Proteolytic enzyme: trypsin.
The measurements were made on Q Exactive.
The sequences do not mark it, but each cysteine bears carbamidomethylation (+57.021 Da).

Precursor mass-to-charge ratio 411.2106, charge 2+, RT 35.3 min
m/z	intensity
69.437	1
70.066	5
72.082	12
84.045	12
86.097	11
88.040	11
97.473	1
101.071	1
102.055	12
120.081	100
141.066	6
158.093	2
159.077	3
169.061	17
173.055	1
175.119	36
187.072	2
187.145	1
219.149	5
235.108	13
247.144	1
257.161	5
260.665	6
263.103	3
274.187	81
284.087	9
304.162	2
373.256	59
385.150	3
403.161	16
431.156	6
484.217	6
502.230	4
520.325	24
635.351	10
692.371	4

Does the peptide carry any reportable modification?
No, nothing to report.

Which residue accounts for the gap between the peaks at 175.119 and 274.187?
For a gap of 99.068, the match is valine (V), with residue mass 99.068.

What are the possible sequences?
EGDFVVR
How sure: near certain
Could also be: n/a

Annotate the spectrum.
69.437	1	unassigned
70.066	5	unassigned
72.082	12	imm V
84.045	12	imm E-H2O
86.097	11	unassigned
88.040	11	imm D
97.473	1	unassigned
101.071	1	unassigned
102.055	12	a1
120.081	100	imm F
141.066	6	unassigned
158.093	2	y1-NH3
159.077	3	a2
169.061	17	b2-H2O
173.055	1	int. GD
175.119	36	y1
187.072	2	b2
187.145	1	unassigned
219.149	5	int. FV-CO
235.108	13	int. DF-CO
247.144	1	int. FV
257.161	5	y2-NH3
260.665	6	y4++
263.103	3	int. DF
274.187	81	y2
284.087	9	b3-H2O
304.162	2	unassigned
373.256	59	y3
385.150	3	unassigned
403.161	16	unassigned
431.156	6	b4-H2O
484.217	6	unassigned
502.230	4	unassigned
520.325	24	y4
635.351	10	y5
692.371	4	y6

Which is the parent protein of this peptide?
DUF4437 domain-containing protein (F7D13_12910, A0ABX6EKD2, Methylocystis rosea), residues 60 to 66.

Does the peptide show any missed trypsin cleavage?
Zero missed sites.

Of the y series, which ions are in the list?
y1, y2, y3, y4, y5 and y6.